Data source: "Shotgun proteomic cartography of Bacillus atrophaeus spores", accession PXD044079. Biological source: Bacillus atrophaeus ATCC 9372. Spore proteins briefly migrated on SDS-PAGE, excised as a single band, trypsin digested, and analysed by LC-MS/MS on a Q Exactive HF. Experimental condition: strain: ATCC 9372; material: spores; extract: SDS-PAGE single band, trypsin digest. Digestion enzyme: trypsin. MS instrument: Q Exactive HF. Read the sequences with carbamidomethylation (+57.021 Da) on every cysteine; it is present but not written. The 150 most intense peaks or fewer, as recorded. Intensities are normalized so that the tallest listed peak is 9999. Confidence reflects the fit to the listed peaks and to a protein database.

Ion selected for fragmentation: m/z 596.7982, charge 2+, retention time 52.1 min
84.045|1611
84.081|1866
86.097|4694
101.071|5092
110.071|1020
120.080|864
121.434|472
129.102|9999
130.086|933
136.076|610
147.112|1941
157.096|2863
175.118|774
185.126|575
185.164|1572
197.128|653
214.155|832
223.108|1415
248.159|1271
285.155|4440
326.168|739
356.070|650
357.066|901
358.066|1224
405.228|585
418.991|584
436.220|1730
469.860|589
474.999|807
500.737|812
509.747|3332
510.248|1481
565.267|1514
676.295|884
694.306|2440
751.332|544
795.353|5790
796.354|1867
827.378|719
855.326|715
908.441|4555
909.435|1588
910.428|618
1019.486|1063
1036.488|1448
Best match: GVQLTEEGMTK 99%
PTMs: none
Molecular formula: C49H85N13O19S
Calculated mass: 1191.5805 Da
Error: +1.1 ppm
Cleavages seen: 8 of 10
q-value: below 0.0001
Neutral mass: 1191.582 Da
Residues the ladder does not order: G1-V2, G8-M9
What each peak is: 84.05 (imm(E-H2O)), 84.08 (imm(K-NH3)), 86.10 (imm(L/I)), 101.07 (imm(Q)), 129.10 (a2), 130.09 (y1-NH3), 147.11 (y1), 157.10 (b2), 248.16 (y2), 285.16 (b3), 436.22 (y4), 509.75 (y9-H2O++), 510.25 (y9-H2O++ isotope), 565.27 (y5), 676.30 (y6-H2O), 694.31 (y6), 795.35 (y7), 796.35 (y7 isotope), 908.44 (y8), 1036.49 (y9)